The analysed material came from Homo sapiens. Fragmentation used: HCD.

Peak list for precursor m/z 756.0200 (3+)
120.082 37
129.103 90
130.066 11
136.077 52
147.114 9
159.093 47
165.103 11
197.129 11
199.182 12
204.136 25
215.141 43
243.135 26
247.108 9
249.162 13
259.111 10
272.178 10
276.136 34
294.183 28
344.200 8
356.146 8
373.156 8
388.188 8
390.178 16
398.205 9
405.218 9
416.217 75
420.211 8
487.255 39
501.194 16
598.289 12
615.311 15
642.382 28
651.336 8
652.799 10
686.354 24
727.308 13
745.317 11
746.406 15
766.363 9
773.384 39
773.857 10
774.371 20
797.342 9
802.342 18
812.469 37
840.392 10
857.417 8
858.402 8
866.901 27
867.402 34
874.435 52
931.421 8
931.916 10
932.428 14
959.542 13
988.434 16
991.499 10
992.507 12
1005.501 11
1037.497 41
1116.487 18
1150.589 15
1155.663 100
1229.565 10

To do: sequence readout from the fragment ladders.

The precursor ion (m/z 756.0200, charge 3+) has a neutral mass of 2265.038 Da.

Take water plus a proton (19.018) as the start and read the y series from the C-terminus:
y1 147.114: +128.096 = K
y2 204.136: +57.022 = G
y4 416.217: +212.081 = a gap, perhaps D + P
y5 487.255: +71.038 = A
y6 615.311: +128.056 = Q
y7 686.354: +71.043 = A
y8 773.384: +87.030 = S
y9 874.435: +101.051 = T
y10 1037.497: +163.062 = Y
y11 1150.589: +113.092 = L/I
From the last y ion up to MH+: 1115.46 = an unassigned stretch

Starting from a proton (1.007), the b series reads from the N-terminus:
b2 276.136: +275.129 = a gap, perhaps F + Q, or K + M(+15.99)
b3 390.178: +114.042 = N
b? 745.317: +355.139 = an unassigned stretch
b? 802.342: +57.025 = G
b? 988.434: +186.092 = W
b? 1116.487: +128.053 = Q
b? 1229.565: +113.078 = L/I

What the steps support is [275.129]N[355.139]GWQLYTSAQA[212.081]GK; they leave the rest open. I and L are not distinguished.

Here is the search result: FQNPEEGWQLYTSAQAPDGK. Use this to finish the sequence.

FQ weighs 275.127, for the gap of 275.129.
PEE weighs 355.138, for the gap of 355.139.
PD weighs 212.080, for the gap of 212.081.
The whole peptide comes to 2265.034 Da, against 2265.038 measured.

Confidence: high
What each peak is: 120.08 (imm F), 129.10 (y_1-H2O+), 136.08 (imm Y), 147.11 (y_1+), 159.09 (imm W), 204.14 (y_2+), 259.11 (b_2-NH3+), 276.14 (b_2+), 356.15 (int. PEE), 373.16 (b_3-NH3+), 388.19 (int. TSAQ), 390.18 (b_3+), 398.21 (y_4-H2O+), 405.22 (int. QLY), 416.22 (y_4+), 487.26 (y_5+), 598.29 (y_6-NH3+), 615.31 (y_6+), 686.35 (y_7+), 727.31 (b_6-H2O+), 745.32 (b_6+), 773.38 (y_8+), 802.34 (b_7+), 857.42 (y_9-NH3+), 874.44 (y_9+), 988.43 (b_8+), 1037.50 (y_10+), 1116.49 (b_9+), 1150.59 (y_11+), 1229.57 (b_10+)